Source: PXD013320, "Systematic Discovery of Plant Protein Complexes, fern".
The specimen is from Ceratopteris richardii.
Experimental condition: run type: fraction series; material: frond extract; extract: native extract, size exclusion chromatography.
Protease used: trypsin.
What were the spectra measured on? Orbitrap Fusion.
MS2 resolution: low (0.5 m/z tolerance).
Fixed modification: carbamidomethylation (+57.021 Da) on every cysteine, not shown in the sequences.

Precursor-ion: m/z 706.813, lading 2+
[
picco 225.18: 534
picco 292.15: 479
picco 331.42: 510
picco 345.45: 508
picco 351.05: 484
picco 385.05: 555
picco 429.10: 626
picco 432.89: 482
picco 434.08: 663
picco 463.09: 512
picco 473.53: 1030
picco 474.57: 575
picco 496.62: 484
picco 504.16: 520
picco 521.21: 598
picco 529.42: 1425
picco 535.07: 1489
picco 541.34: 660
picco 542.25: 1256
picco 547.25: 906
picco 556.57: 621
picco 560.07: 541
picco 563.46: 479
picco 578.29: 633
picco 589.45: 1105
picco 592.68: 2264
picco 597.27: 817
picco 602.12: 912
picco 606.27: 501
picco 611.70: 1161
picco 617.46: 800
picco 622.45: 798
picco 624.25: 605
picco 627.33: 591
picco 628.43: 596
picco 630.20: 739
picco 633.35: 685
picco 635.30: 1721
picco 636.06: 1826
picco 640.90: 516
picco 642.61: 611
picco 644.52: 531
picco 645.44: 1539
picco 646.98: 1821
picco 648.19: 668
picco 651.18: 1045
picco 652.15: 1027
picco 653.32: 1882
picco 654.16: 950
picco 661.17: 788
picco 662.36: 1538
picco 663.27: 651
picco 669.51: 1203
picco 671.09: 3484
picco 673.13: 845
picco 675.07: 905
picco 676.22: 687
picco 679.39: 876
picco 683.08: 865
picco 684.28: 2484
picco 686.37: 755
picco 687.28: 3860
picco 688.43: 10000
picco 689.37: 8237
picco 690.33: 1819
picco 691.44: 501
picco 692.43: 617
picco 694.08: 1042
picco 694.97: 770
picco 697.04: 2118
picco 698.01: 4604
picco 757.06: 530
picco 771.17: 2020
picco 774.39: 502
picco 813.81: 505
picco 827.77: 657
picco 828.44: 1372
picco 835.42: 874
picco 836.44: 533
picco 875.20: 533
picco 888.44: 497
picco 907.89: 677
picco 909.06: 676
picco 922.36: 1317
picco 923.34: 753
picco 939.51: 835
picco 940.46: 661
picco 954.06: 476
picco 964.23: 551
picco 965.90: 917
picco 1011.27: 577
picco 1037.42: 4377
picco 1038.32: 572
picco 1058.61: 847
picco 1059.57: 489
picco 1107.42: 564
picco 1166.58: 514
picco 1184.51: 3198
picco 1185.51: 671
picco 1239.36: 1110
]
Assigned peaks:
589.45,y4
835.42,y6
922.36,y7
1037.42,y8
1184.51,y9
592.68,y9 2+
578.29,b5
939.51,b8
686.37,y5-H2O
687.28,y5-NH3
1166.58,y9-H2O
1107.42,b9-H2O
698.01,parent-H2O 2+
836.44,y6 isotope
923.34,y7 isotope
1038.32,y8 isotope
1185.51,y9 isotope
Likeliest peptide: DLFDSMDDWLR (0.99)
Modified residues: none
Elemental formula: C62H89N15O21S
Calculated monoisotopic mass: 1411.6078 Da
Measured neutral mass: 1411.611 Da
Residues whose order the peaks leave open: D1-L2, M6-D7, W9-R11